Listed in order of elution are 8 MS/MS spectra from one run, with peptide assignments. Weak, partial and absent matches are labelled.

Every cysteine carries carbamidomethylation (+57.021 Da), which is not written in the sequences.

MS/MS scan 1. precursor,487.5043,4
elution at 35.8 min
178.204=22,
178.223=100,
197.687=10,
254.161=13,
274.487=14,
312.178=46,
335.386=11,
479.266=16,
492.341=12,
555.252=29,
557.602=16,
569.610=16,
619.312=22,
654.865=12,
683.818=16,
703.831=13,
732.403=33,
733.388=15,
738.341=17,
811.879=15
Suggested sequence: K[GG]LPKGTVSFHSHSDHR
Conf.: 60%
Not ruled out: KLPK[GG]GTVSFHSHSDHR 30%
Same sequence; the site is what is uncertain.
Protein match: Cold shock domain-containing protein E1 (CSDE1, O75534)
Observed mass: 1945.988 Da
Fragment ions (top candidate):
178.204=22 = none,
178.223=100 = none,
197.687=10 = none,
254.161=13 = none,
274.487=14 = none,
312.178=46 = y2,
335.386=11 = none,
479.266=16 = none,
492.341=12 = none,
555.252=29 = y9++,
557.602=16 = none,
569.610=16 = none,
619.312=22 = none,
654.865=12 = none,
683.818=16 = y12++,
703.831=13 = none,
732.403=33 = none,
733.388=15 = none,
738.341=17 = y6,
811.879=15 = none

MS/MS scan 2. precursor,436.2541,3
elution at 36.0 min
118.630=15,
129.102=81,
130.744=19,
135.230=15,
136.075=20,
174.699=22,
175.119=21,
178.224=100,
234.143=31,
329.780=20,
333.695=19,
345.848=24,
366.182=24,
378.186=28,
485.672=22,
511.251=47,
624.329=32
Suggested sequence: KLK[GG]QAINYSK
Conf.: 60%
Not ruled out: K[GG]LKQAINYSK 30%
Same sequence; the site is what is uncertain.
Protein match: E3 SUMO-protein ligase ZNF451 (ZNF451, Q9Y4E5)
Observed mass: 1305.740 Da
Fragment ions (top candidate):
118.630=15 = none,
129.102=81 = y1-H2O,
130.744=19 = none,
135.230=15 = none,
136.075=20 = immonium Y,
174.699=22 = none,
175.119=21 = none,
178.224=100 = none,
234.143=31 = y2,
329.780=20 = none,
333.695=19 = b5-NH3++,
345.848=24 = none,
366.182=24 = none,
378.186=28 = none,
485.672=22 = none,
511.251=47 = y4,
624.329=32 = y5

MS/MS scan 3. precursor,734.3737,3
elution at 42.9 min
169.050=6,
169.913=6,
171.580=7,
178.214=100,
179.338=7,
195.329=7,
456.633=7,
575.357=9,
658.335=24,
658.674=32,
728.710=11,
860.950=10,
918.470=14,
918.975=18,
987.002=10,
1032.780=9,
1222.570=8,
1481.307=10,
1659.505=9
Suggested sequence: DLHDANTDLIGRHPK[GG]QEK
Conf.: 55%
Observed mass: 2200.099 Da
Fragment ions:
169.050=6 = none,
169.913=6 = none,
171.580=7 = none,
178.214=100 = none,
179.338=7 = none,
195.329=7 = none,
456.633=7 = none,
575.357=9 = none,
658.335=24 = y16+++,
658.674=32 = y16+++ isotope,
728.710=11 = precursor-NH3+++,
860.950=10 = y14++,
918.470=14 = y15++,
918.975=18 = y15++ isotope,
987.002=10 = y16++,
1032.780=9 = none,
1222.570=8 = none,
1481.307=10 = none,
1659.505=9 = none

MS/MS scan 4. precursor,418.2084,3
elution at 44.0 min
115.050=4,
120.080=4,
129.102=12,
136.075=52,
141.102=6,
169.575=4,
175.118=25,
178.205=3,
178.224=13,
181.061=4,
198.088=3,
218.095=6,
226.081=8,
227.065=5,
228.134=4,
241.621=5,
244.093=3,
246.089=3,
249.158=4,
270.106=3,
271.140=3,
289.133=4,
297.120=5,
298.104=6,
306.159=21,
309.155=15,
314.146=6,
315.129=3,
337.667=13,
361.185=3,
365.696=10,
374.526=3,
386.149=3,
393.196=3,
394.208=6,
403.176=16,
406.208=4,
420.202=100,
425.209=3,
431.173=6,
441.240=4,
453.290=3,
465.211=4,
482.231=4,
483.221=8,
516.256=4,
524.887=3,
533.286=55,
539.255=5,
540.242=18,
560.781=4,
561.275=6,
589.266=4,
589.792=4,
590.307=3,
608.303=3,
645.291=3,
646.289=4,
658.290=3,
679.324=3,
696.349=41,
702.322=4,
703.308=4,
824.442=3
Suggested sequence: QDAK[GG]YLNMR
Conf.: 99%
Calculated monoisotopic mass: 1251.6030 Da
Protein match: Vesicle-trafficking protein SEC22b (SEC22B, O75396)
Observed mass: 1251.603 Da
Stretches of unproven order: Q1-D2
Fragment ions:
115.050=4 = none,
120.080=4 = none,
129.102=12 = none,
136.075=52 = immonium Y,
141.102=6 = none,
169.575=4 = none,
175.118=25 = y1,
178.205=3 = none,
178.224=13 = none,
181.061=4 = none,
198.088=3 = none,
218.095=6 = NM-CO internal,
226.081=8 = b2-H2O,
227.065=5 = b2-NH3,
228.134=4 = LN internal,
241.621=5 = none,
244.093=3 = b2,
246.089=3 = NM internal,
249.158=4 = none,
270.106=3 = none,
271.140=3 = none,
289.133=4 = y2-NH3,
297.120=5 = b3-H2O,
298.104=6 = b3-NH3,
306.159=21 = y2,
309.155=15 = none,
314.146=6 = none,
315.129=3 = b3,
337.667=13 = none,
361.185=3 = none,
365.696=10 = none,
374.526=3 = none,
386.149=3 = none,
393.196=3 = none,
394.208=6 = none,
403.176=16 = y3-NH3,
406.208=4 = K[GG]Y internal,
420.202=100 = y3,
425.209=3 = none,
431.173=6 = none,
441.240=4 = none,
453.290=3 = none,
465.211=4 = none,
482.231=4 = none,
483.221=8 = none,
516.256=4 = y4-NH3,
524.887=3 = none,
533.286=55 = y4,
539.255=5 = b4-H2O,
540.242=18 = b4-NH3,
560.781=4 = none,
561.275=6 = none,
589.266=4 = none,
589.792=4 = none,
590.307=3 = none,
608.303=3 = none,
645.291=3 = none,
646.289=4 = none,
658.290=3 = none,
679.324=3 = y5-NH3,
696.349=41 = y5,
702.322=4 = b5-H2O,
703.308=4 = b5-NH3,
824.442=3 = none

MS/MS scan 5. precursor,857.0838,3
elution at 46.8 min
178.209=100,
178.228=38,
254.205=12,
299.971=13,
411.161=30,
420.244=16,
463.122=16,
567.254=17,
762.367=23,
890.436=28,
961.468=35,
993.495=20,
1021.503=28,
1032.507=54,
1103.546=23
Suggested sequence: EAGGGGVGGPGAK[GG]SAAQAAAQTNSNAAGK
Conf.: 60%
Observed mass: 2568.230 Da
Fragment ions:
178.209=100 = none,
178.228=38 = none,
254.205=12 = none,
299.971=13 = none,
411.161=30 = b6-H2O,
420.244=16 = none,
463.122=16 = none,
567.254=17 = b8-H2O,
762.367=23 = y8,
890.436=28 = y9,
961.468=35 = y10,
993.495=20 = none,
1021.503=28 = y22++,
1032.507=54 = y11,
1103.546=23 = y12

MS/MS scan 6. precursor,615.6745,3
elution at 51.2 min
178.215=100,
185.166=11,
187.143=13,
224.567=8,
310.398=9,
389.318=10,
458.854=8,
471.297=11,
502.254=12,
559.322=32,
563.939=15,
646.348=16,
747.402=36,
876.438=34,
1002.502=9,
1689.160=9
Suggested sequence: KVLDGK[GG]TIETSPSLSR
Conf.: 45%
Not ruled out: K[GG]VLDGKTIETSPSLSR 45%
Same sequence; the site is what is uncertain.
Protein match: Fanconi anemia group I protein (FANCI, Q9NVI1)
Observed mass: 1844.002 Da
Fragment ions (top candidate):
178.215=100 = none,
185.166=11 = none,
187.143=13 = none,
224.567=8 = none,
310.398=9 = none,
389.318=10 = none,
458.854=8 = none,
471.297=11 = none,
502.254=12 = none,
559.322=32 = y5,
563.939=15 = none,
646.348=16 = y6,
747.402=36 = y7,
876.438=34 = y8,
1002.502=9 = none,
1689.160=9 = none

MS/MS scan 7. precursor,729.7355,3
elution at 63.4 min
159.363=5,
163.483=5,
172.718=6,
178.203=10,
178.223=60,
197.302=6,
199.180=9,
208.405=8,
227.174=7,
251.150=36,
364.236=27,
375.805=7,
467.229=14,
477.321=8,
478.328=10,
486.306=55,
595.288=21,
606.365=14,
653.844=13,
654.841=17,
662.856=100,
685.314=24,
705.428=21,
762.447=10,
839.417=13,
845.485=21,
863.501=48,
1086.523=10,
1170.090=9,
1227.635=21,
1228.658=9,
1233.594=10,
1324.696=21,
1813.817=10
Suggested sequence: LHIIEVGTPPTGNQPFPK[GG]K
Conf.: 95%
Calculated monoisotopic mass: 2186.1848 Da
Protein match: Clathrin heavy chain 1 (CLTC, Q00610)
Observed mass: 2186.185 Da
Stretches of unproven order: L1-H2, P10-F16, P17-K19
Fragment ions:
159.363=5 = none,
163.483=5 = none,
172.718=6 = none,
178.203=10 = none,
178.223=60 = none,
197.302=6 = none,
199.180=9 = II-CO internal,
208.405=8 = none,
227.174=7 = II internal,
251.150=36 = b2,
364.236=27 = b3,
375.805=7 = none,
467.229=14 = PPTGN internal,
477.321=8 = b4,
478.328=10 = none,
486.306=55 = y3,
595.288=21 = PPTGNQ internal,
606.365=14 = b5,
653.844=13 = y11-H2O++,
654.841=17 = none,
662.856=100 = y11++,
685.314=24 = none,
705.428=21 = b6,
762.447=10 = b7,
839.417=13 = none,
845.485=21 = b8-H2O,
863.501=48 = b8,
1086.523=10 = none,
1170.090=9 = none,
1227.635=21 = y10,
1228.658=9 = none,
1233.594=10 = none,
1324.696=21 = y11,
1813.817=10 = none

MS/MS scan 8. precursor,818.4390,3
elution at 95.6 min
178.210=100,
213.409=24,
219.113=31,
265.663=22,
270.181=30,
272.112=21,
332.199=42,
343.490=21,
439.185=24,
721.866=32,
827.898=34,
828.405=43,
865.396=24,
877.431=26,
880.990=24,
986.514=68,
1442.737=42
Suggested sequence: AFLVGIVVPDPEVMPSWAQK[GG]R
Conf.: 90%
Calculated monoisotopic mass: 2452.2937 Da
Protein match: Long-chain-fatty-acid--CoA ligase 6 (ACSL6, Q9UKU0)
Observed mass: 2452.295 Da
Stretches of unproven order: A1-F2, V4-V7, P9-D10, P11-M14, P15-R21
Fragment ions:
178.210=100 = none,
213.409=24 = none,
219.113=31 = b2,
265.663=22 = none,
270.181=30 = LVG internal,
272.112=21 = none,
332.199=42 = b3,
343.490=21 = none,
439.185=24 = PDPE internal,
721.866=32 = y11++,
827.898=34 = y13++,
828.405=43 = y13++ isotope,
865.396=24 = none,
877.431=26 = y14++,
880.990=24 = none,
986.514=68 = y7,
1442.737=42 = y11

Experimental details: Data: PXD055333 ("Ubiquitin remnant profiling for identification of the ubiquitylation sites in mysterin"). Organism(s): Homo sapiens. Sample details: strain: HEK293T; material: cells; extract: K-ε-GG ubiquitin remnant peptide enrichment. Proteolytic enzyme: trypsin. For these measurements the instrument was Orbitrap Fusion Lumos and fragmentation was done by HCD.